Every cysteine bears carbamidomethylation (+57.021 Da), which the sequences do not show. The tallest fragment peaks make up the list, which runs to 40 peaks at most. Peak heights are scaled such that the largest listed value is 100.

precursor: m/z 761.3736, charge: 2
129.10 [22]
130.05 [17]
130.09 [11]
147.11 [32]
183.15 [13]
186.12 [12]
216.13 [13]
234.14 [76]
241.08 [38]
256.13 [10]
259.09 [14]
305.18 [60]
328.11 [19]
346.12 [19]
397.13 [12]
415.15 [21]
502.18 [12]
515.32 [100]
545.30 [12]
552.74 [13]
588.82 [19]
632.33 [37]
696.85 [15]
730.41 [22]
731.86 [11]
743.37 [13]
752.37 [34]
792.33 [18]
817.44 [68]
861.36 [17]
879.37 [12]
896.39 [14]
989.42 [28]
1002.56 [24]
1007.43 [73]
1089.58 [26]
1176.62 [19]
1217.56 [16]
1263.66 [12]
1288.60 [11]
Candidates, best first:
  KSAFDM[Oxidation]FNFLASK - fairly confident, 90%
Molecular formula: C70H104N16O20S | Monoisotopic mass: 1520.7334 Da | Precursor mass error: -0.5 ppm | Intensity explained: 28% | Backbone bonds with an ion: 5 of 12 | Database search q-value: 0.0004 | Order taken from the database: K1-S2, A3-F9
Peak assignments:
129.10,y1-H2O
130.09,y1-NH3
147.11,y1
216.13,b2
234.14,y2
305.18,y3
552.74,b9++
752.37,p-H2O++
1217.56,b10
1288.60,b11

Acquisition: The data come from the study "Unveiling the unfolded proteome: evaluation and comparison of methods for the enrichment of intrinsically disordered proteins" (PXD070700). The sample material stems from Homo sapiens. Conditions of this sample: strain: MDA-MB-231; material: cells; health: breast adenocarcinoma; medium: DMEM with 10% fetal bovine serum; extract: perchloric acid extraction (5%). Proteolysis was carried out with trypsin. Spectra from Orbitrap Exploris 240, fragmentation method HCD.